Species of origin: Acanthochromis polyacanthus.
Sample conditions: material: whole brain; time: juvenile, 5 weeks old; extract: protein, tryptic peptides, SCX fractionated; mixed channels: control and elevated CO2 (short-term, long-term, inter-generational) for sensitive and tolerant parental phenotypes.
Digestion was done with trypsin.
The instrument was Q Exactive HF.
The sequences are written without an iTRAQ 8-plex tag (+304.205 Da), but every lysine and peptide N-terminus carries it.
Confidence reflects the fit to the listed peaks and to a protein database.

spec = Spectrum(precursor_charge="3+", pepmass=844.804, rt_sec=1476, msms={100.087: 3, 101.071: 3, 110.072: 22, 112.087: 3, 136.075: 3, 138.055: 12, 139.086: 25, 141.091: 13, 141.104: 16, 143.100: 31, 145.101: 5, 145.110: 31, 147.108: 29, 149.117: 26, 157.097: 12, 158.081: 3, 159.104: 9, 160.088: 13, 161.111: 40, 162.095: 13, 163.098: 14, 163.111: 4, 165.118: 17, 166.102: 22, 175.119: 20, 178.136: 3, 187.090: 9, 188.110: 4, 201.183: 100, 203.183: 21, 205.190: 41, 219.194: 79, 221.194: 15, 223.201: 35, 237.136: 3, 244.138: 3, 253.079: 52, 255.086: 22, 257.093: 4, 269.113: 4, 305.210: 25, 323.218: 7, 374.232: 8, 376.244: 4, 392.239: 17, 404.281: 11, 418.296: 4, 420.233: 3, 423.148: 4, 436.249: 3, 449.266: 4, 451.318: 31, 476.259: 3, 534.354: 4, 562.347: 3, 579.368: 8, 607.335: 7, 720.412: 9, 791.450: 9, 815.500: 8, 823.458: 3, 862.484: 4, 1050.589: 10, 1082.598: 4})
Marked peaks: 451.318 = y1 +K, 1050.589 = y6, 392.239 = b1 +S, 449.266 = b2 +G, 607.335 = b4 +TG, 720.412 = b5 +I, 791.450 = b6 +A, 862.484 = b7 +A, 534.354 = y2-64, 823.458 = p-64^3, 112.087 = immonium R-17, 305.210 = cleaved tag
Likeliest peptide: SGTGIAAM(+15.99)SVMRPELIM(+15.99)K (40%); SGTGIAAMSVM(+15.99)RPELIM(+15.99)K (35%); SGTGIAAM(+15.99)SVM(+15.99)RPELIMK (15%)
Localization is not certain.